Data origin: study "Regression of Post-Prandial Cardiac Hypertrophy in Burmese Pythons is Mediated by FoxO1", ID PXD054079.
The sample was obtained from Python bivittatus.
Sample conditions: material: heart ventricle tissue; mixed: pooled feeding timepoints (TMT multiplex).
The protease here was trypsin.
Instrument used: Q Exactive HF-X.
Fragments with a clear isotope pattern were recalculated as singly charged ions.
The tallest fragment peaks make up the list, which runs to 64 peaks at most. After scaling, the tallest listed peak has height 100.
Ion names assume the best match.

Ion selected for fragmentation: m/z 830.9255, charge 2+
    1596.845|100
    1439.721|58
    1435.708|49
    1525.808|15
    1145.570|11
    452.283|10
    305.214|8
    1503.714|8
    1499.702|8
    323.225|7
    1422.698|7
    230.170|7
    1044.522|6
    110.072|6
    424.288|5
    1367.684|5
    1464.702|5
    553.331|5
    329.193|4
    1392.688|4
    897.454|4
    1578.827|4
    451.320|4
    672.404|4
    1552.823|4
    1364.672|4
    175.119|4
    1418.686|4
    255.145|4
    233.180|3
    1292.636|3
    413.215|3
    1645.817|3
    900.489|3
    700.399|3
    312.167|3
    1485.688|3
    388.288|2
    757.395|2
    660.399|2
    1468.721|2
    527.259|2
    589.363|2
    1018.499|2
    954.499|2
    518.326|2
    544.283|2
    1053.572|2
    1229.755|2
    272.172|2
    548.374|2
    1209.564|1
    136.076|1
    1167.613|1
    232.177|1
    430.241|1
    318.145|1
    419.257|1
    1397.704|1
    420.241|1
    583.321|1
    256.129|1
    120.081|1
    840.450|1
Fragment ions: {"175.119": "y1", "272.172": "y2", "329.193": "y3", "430.241": "y4", "544.283": "y5", "757.395": "y7", "1209.564": "y11", "452.283": "b1", "553.331": "b2", "700.399": "b3", "1018.499": "b6", "255.145": "y2-NH3", "312.167": "y3-NH3", "413.215": "y4-NH3", "527.259": "y5-NH3", "897.454": "y9-CH4SO", "1044.522": "y10-CH4SO", "1145.570": "y11-CH4SO", "954.499": "b6-CH4SO", "1053.572": "b7-CH4SO", "1167.613": "b8-CH4SO", "1468.721": "b11-H2O", "424.288": "a1", "672.404": "a3", "120.081": "Imm-F", "305.214": "whole tag"}
ID: (tmtpro)-FTFGM(ox)NVNTGPR
Probability correct: 0.90
Calculated monoisotopic mass: 1659.8364 Da; Explained intensity: 22%; Bonds covered: 10 of 11; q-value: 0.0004; Taxon: Python bivittatus; Neutral mass: 1659.836 Da; Residues whose order the peaks leave open: G4-M5